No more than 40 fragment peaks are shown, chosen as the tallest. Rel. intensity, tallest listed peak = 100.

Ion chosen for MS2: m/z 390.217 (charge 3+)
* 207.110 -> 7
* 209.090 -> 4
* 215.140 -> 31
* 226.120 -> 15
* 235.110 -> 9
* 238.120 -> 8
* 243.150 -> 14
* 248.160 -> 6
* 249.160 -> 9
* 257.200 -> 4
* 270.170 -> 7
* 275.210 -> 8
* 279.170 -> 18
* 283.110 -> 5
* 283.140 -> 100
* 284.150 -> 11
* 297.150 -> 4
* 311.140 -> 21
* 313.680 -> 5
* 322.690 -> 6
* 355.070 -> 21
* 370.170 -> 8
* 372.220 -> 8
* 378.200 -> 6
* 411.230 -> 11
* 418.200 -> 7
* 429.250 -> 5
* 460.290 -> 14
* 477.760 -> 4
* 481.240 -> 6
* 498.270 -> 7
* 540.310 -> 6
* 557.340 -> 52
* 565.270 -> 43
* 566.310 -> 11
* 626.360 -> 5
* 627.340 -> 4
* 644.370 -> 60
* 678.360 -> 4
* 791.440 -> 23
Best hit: TIYFSPANKK
Confidence: 0.99
Molecular formula: C55H85N13O15
Calculated monoisotopic mass: 1167.6288 Da
Matched intensity: 65%
Bonds covered: 6 of 9
Protein's organism: Rattus norvegicus
Specificity: one end was not made by the enzyme
Order not shown by the fragments: T1-I2, A7-N8
Explained peaks:
ion	m/z
y2	275.21
y4	460.29
y5	557.34
y5^2	279.17
y6	644.37
y6^2	322.69
y7	791.44
y8^2	477.76
b2	215.14
b3	378.20
y3-NH3	372.22
y5-NH3	540.31
y6-H2O	626.36
y6-NH3	627.34
y6-H2O^2	313.68
FS internal	235.11
PAN internal	283.14
YF internal	311.14
SPAN internal	370.17

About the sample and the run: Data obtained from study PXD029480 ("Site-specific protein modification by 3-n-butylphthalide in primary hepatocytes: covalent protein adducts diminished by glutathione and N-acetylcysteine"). Taxon: Rattus norvegicus. Enzyme used for proteolysis: trypsin. Spectra from Q Exactive HF-X.